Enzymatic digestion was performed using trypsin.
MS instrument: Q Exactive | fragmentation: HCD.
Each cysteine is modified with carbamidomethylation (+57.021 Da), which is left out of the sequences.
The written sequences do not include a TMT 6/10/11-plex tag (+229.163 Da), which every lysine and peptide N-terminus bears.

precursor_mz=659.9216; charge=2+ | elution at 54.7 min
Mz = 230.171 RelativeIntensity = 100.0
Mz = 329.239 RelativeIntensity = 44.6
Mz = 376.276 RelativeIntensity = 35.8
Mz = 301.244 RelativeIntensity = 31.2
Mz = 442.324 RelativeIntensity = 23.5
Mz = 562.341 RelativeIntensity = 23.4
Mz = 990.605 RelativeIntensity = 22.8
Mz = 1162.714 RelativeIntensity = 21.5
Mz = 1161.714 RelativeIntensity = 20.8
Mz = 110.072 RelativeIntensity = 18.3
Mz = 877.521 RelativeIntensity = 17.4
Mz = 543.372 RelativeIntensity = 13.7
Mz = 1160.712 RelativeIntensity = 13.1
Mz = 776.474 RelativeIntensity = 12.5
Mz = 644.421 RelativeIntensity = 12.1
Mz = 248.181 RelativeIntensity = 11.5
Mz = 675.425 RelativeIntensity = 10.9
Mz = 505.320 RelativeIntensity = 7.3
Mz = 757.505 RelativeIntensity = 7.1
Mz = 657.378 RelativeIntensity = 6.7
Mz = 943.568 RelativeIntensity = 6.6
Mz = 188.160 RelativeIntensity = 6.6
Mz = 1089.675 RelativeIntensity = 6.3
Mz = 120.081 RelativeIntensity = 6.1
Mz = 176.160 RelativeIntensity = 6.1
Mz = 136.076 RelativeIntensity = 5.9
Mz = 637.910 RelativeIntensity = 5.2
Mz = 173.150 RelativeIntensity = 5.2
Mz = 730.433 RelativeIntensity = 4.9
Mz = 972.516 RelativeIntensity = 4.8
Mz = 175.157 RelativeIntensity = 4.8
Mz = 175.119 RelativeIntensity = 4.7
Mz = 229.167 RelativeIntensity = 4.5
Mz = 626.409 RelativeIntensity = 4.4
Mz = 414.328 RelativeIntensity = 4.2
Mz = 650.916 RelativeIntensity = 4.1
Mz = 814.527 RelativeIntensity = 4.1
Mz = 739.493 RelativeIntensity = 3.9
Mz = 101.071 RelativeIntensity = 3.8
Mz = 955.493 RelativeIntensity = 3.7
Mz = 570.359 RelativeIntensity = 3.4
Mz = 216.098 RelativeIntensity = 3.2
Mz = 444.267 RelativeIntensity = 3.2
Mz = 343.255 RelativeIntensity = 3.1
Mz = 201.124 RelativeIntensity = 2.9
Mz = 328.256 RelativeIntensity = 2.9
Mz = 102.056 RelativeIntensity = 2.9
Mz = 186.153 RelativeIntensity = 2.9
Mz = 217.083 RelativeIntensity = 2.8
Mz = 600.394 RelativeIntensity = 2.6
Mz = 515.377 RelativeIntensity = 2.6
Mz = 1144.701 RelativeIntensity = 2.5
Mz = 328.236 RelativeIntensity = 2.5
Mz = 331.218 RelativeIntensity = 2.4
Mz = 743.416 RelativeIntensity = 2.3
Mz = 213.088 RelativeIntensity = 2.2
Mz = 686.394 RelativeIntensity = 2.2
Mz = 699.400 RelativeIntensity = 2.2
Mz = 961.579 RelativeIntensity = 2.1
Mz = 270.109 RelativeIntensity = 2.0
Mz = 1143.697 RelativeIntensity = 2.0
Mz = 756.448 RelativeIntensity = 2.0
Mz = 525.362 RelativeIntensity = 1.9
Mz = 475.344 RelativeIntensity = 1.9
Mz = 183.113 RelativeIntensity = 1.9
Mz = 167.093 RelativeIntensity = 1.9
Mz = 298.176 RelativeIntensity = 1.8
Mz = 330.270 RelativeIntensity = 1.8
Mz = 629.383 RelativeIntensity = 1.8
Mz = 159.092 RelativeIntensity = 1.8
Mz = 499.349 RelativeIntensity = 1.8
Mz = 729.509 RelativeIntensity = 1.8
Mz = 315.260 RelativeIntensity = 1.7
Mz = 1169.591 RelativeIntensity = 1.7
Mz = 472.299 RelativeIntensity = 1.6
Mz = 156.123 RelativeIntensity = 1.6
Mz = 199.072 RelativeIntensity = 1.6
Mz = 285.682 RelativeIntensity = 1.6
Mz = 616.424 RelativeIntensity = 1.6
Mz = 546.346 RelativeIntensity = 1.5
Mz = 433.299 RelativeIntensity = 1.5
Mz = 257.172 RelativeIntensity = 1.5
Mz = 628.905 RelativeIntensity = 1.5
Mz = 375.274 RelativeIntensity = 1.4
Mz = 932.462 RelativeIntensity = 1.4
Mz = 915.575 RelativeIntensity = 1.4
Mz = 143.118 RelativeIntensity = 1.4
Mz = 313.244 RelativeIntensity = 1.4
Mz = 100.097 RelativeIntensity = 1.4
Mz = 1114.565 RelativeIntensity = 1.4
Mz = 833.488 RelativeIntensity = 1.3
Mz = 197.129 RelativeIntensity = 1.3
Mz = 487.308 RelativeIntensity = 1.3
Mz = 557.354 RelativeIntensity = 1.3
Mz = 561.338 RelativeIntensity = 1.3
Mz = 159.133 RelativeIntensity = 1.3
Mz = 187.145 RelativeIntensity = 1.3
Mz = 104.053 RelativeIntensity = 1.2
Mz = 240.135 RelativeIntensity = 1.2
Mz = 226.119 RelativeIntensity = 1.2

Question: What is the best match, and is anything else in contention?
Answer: VLTTLGEK - secure, 99%

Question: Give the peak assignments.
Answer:
102.056 immonium E
230.171 cleaved tag
301.244 a1
329.239 b1
376.276 y1
414.328 a2
442.324 b2
487.308 y2-H2O
505.320 y2
515.377 a3
525.362 b3-H2O
543.372 b3
562.341 y3
616.424 a4
626.409 b4-H2O
644.421 b4
650.916 prec-H2O^2
675.425 y4
729.509 a5
739.493 b5-H2O
757.505 b5
776.474 y5
814.527 b6
877.521 y6
915.575 a7
943.568 b7
990.605 y7